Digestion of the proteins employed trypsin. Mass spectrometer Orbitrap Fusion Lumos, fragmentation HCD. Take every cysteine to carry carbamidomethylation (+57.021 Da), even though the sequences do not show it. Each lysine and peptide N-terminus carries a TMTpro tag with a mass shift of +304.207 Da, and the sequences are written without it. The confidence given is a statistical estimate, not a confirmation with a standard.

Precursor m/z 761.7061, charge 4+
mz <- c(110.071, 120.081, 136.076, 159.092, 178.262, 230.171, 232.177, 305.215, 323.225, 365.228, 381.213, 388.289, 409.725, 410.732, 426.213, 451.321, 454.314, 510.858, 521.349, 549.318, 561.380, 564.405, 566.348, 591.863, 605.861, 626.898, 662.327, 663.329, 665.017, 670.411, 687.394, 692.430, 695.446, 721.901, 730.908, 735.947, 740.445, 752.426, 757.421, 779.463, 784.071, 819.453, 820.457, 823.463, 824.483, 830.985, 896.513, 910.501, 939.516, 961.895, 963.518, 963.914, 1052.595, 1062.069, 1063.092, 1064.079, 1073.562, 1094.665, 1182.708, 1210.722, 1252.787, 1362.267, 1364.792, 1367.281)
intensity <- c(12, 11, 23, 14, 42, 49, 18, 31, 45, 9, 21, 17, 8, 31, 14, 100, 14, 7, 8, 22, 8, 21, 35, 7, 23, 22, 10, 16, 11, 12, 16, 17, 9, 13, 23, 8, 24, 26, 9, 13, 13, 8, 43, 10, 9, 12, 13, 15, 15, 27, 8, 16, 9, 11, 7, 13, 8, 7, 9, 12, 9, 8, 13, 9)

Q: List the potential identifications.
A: GLKLTFDSSFSPNTGKK - 99%

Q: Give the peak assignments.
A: 451.321 y1, 305.215 whole tag, 626.898 y6^2, 692.430 b7^2, 454.314 b3^2, 779.463 b9^2, 896.513 b11^2, 830.985 y10^2, 670.411 y7^2, 120.081 imm(F), 1252.787 y6, 1052.595 b14^2, 521.349 y4^2, 561.380 b5^2, 735.947 b8^2, 510.858 b4^2